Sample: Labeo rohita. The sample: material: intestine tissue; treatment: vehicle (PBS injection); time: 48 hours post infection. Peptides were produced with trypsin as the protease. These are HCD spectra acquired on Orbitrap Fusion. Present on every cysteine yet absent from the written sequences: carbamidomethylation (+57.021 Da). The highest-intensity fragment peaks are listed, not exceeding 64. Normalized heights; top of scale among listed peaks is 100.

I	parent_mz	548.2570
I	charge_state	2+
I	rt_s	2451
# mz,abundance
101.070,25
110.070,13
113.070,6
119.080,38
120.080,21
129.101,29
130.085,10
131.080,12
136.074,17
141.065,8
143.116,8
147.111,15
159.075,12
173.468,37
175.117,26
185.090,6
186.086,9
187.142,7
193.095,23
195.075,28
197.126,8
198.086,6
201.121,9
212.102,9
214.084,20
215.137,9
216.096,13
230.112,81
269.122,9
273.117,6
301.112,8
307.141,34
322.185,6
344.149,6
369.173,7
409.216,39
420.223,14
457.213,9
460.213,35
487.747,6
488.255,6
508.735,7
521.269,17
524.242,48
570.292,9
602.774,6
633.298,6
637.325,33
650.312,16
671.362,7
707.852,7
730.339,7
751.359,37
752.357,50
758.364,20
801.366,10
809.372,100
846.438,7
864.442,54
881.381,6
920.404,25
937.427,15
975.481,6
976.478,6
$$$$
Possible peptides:
- ASQGDIDSFR (confident, 99%)
PTMs: none | Molecular formula: C45H70N14O18 | Precursor error: +0.2 ppm | Bond coverage: 8 of 9 | Measured neutral mass: 1094.499 Da
Matched peaks: 175.117 [y1], 322.185 [y2], 409.216 [y3], 524.242 [y4], 637.325 [y5], 752.357 [y6], 809.372 [y7], 937.427 [y8], 159.075 [b2], 920.404 [y8-NH3], 460.213 [y8-H2O(2+)], 141.065 [b2-H2O], 269.122 [b3-H2O], 131.080 [a2], 273.117 [int(SQG)], 301.112 [int(QGD)], 101.070 [imm Q], 120.080 [imm F]
Looks chimeric with: TQLTETLCK/2 at m/z 547.28, with 147.111 [y1], 230.112 [b2], 307.141 [y2], 420.223 [y3], 521.269 [y4], 650.312 [y5], 751.359 [y6], 864.442 [y7]